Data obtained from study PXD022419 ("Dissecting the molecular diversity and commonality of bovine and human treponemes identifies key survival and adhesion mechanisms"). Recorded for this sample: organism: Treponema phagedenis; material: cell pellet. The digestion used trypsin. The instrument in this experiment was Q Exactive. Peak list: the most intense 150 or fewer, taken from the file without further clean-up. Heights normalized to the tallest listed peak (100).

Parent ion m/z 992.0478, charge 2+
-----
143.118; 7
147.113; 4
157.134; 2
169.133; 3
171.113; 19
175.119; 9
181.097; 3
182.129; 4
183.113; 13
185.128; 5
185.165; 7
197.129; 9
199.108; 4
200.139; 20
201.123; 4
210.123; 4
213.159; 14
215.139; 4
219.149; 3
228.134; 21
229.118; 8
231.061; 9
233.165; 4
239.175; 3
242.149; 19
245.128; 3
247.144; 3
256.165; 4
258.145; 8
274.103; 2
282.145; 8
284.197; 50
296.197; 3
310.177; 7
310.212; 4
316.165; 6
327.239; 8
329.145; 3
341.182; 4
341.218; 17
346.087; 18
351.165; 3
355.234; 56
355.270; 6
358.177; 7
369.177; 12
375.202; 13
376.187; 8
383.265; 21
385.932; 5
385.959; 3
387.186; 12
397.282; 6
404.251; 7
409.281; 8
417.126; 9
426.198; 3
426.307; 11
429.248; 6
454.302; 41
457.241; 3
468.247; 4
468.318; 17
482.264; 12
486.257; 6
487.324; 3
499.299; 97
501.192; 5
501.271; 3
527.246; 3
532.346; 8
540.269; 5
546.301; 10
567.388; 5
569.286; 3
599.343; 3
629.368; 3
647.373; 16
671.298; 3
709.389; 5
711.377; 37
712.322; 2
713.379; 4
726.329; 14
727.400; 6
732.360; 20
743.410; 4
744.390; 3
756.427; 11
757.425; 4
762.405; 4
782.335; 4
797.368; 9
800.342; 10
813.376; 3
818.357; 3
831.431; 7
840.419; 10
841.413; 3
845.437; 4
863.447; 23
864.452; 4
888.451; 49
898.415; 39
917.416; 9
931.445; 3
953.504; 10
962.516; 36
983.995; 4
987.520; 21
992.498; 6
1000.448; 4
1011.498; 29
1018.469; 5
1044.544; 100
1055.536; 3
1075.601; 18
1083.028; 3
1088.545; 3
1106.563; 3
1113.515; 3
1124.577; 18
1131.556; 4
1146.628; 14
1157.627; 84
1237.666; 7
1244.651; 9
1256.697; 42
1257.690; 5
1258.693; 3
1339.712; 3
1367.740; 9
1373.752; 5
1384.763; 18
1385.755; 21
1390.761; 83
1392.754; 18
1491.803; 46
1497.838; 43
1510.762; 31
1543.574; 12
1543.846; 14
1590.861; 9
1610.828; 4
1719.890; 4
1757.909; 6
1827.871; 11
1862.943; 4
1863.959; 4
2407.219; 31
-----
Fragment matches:
1044.54	y(11)
1157.63	y(12)
888.45	y(9)
1497.84	y(15)
1256.70	y(13)
987.52	y(10)
1385.76	y(14) 13C
732.36	y(7)
1384.76	y(14)
341.22	int. VLQ
387.19	b(4)
369.18	b(4)-H2O
546.30	y(5)
175.12	y(1)
1367.74	y(14)-NH3
258.15	int. TGV
229.12	b(2)
831.43	y(8)
486.26	b(5)
727.40	b(7)
1257.69	y(13) 13C
709.39	b(7)-H2O
468.25	b(5)-H2O
256.17	int. VGV
201.12	a(2)
599.34	b(6)
1258.69	y(13) 13C2
274.10	int. GES
Putative peptide: VETGVLQVIGVGVGESNGLR - almost certain, 99%
Modified residues: none
Molecular formula: C85H147N25O29
Calculated monoisotopic mass: 1982.0797 Da
Error: +0.7 ppm
Intensity explained: 28%
Cleavages seen: 13 of 19
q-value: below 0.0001
Protein match: Cell division protein FtsA (ftsA, A0A0B7GTF3)
Position in protein: 23-42
Precursor neutral mass: 1982.081 Da
Residues whose order the peaks leave open: V1-E2, T3-G4, G14-E15, S16-L19
Probable co-eluting peptide: AVLVAIPTTSGTGSEVTPFAIVTDDKTGVK [z=3] - y(1) 147.11, b(2) 171.11, b(3) 284.20, b(4) 383.27, y(4) 404.25, b(5) 454.30, y(5) 532.35, b(6) 567.39, y(6) 647.37, y(8) 863.45, y(9) 962.52, y(10) 1075.60, y(13) 1390.76, y(14) 1491.80, y(18) 1863.96